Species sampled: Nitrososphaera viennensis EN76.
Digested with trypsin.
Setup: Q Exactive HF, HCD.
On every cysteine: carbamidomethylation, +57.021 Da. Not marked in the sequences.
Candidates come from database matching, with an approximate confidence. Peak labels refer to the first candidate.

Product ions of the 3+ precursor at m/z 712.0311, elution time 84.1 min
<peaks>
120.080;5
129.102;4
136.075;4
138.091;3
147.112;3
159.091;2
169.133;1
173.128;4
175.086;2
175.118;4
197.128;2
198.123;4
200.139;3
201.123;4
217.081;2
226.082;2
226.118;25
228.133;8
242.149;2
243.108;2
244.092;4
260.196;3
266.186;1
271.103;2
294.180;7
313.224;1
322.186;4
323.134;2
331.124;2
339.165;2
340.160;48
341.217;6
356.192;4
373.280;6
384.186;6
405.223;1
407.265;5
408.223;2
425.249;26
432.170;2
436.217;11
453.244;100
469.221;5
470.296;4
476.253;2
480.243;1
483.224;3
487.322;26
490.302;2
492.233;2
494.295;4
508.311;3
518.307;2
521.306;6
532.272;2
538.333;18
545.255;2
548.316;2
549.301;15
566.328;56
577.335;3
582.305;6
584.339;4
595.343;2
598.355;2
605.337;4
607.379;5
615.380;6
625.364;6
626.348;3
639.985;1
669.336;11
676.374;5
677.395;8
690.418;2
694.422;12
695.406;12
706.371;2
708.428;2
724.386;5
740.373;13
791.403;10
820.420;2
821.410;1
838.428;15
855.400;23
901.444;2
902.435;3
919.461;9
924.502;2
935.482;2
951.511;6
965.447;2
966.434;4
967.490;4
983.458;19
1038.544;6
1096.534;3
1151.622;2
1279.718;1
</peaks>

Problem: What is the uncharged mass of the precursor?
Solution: Computed: 2133.071 Da. Method: (m/z − 1.00728) × 3.

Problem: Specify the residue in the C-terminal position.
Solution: R, arginine.

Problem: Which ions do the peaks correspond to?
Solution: y1 175.118 | y2 322.186 | y3 469.221 | y4 582.305 | y5 669.336 | y6 740.373 | y7 855.400 | y8 983.458 | y8++ 492.233 | y9 1096.534 | y17++ 967.490 | b2 201.123 | b5 494.295 | b6 607.379 | b7 708.428 | b9 924.502 | b10 1038.544 | b11 1151.622 | y3-CH4SO 405.223 | y4-CH4SO 518.307 | y5-CH4SO 605.337 | y6-CH4SO 676.374 | y7-CH4SO 791.403 | y8-CH4SO 919.461 | y8-H2O 965.447 | y8-NH3 966.434 | y8-H2O++ 483.224 | y17-CH4SO++ 935.482 | b7-H2O 690.418 | a2 173.128 | immonium F 120.080

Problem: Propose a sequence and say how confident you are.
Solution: ISPPVLTSENIQDASIM[Oxidation]FR
ID confidence: near certain, 99%

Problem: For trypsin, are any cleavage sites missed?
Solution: None were missed.

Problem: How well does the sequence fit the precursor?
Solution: Compared with the calculated m/z (712.0331), the error amounts to -2.9 ppm.

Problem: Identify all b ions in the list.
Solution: b2, b5, b6, b7, b9, b10 and b11.